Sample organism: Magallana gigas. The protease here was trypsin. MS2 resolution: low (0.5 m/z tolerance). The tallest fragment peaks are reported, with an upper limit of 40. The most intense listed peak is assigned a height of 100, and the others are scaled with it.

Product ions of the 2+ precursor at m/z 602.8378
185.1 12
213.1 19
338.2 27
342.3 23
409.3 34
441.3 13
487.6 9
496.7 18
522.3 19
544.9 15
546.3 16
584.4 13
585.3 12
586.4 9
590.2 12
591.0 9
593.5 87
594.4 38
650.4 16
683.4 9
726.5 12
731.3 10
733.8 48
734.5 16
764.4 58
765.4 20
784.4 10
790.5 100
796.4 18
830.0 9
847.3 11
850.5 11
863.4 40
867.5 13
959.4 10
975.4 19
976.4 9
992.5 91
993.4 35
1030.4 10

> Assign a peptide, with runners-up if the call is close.
1. IVEVNQLAYR, probability 0.99

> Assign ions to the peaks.
y2 338.2, y3 409.3, y4 522.3, y5 650.4, y6 764.4, y7 863.4, y8 992.5, y8^2 496.7, y9^2 546.3, b2 213.1, b3 342.3, b4 441.3, b6 683.4, b7 796.4, b8 867.5, b9 1030.4, b8-NH3 850.5, a2 185.1, p-H2O^2 593.5, y6 13C 765.4, y8 13C 993.4

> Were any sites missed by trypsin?
No.

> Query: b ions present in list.
b2, b3, b4, b6, b7, b8 and b9.

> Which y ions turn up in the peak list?
y2, y3, y4, y5, y6, y7, y8 and y9.